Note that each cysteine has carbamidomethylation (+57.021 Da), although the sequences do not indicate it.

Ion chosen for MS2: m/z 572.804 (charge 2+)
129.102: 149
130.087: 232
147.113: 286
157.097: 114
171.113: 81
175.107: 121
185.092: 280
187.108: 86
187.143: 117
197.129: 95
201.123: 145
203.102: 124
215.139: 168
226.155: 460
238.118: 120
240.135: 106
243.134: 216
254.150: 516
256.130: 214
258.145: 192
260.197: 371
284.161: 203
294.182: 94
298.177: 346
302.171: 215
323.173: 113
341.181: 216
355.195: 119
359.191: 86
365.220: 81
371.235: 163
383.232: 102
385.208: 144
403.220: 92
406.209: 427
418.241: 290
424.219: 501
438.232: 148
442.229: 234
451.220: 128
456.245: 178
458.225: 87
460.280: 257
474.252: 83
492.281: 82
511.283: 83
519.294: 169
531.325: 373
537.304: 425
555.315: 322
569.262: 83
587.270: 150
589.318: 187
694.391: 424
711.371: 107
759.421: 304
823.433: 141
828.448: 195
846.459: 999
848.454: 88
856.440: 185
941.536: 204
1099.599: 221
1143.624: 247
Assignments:
694.391: y6
531.325: y5
418.241: y4
823.433: y7
451.220: b4
294.182: a3
Matches:
#1 (-17.03)-QPLEYIAATR | fairly high
Modified residues: cyclisation to pyroglutamate on the N-terminus; Formula: C52H81N13O16; Calculated monoisotopic mass: 1143.5924 Da; Backbone bonds with an ion: 4 of 9; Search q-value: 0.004

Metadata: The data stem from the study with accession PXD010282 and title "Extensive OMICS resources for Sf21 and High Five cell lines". Species listed for the study: Spodoptera frugiperda and Trichoplusia ni. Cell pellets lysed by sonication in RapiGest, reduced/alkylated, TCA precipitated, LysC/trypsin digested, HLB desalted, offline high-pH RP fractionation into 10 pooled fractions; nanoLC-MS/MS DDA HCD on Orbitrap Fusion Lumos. Conditions of this sample: strain: High Five; material: cells; extract: tryptic peptides, high pH reversed-phase prefractionated; method: MaxQuant Andromeda peak list, HCD FTMS. The protease used was trypsin. Charge deconvolution was applied to those fragments whose charge was readable.